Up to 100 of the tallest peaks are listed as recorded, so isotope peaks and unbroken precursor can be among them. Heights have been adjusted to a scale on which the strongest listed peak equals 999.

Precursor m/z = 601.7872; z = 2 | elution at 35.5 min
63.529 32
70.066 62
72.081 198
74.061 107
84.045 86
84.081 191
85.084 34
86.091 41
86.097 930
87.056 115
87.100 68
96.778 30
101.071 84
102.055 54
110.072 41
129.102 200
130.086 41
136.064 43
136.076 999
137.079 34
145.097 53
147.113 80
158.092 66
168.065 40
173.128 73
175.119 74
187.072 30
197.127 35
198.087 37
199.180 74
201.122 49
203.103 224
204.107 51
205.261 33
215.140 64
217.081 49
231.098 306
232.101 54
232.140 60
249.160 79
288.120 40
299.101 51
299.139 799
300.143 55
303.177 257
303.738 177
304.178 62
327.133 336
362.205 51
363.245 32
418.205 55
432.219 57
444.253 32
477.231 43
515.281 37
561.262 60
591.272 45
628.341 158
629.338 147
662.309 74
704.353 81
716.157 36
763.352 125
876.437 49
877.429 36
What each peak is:
| m/z | ion |
|---|---|
| 74.061 | immonium T |
| 84.045 | immonium E-H2O |
| 86.097 | immonium L/I |
| 87.100 | immonium L/I M+1 |
| 102.055 | immonium E |
| 136.076 | immonium Y |
| 137.079 | immonium Y M+1 |
| 158.092 | y1-NH3 |
| 175.119 | y1 |
| 197.127 | LT-H2O internal |
| 203.103 | TT internal |
| 204.107 | TT internal M+1 |
| 215.140 | LT internal |
| 231.098 | TE internal |
| 232.101 | TE internal M+1 |
| 232.140 | y2 |
| 299.139 | a2 |
| 300.143 | a2 M+1 |
| 303.177 | y3 |
| 304.178 | y3 M+1 |
| 327.133 | b2 |
| 432.219 | y4 |
| 561.262 | y5 |
| 662.309 | y6 |
| 763.352 | y7 |
| 876.437 | y8 |
Top hit: YYLTTEEAGR
Confidence: 0.99
PTMs: none; Monoisotopic mass: 1201.5615 Da; Precursor error: -1.4 ppm; Share of listed intensity explained: 65%; Backbone bonds with an ion: 8 of 9; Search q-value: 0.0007

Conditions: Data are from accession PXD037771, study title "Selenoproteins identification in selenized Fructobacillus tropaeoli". The sample comes from Fructobacillus tropaeoli. Conditions of this sample: strain: CRL 2034; material: cell-free extract; medium: MRSf; time: 24 h growth; extract: size-exclusion chromatography selenium peak fraction, trypsin digest. The protease used was trypsin. Spectra from Q Exactive HF, fragmentation method HCD.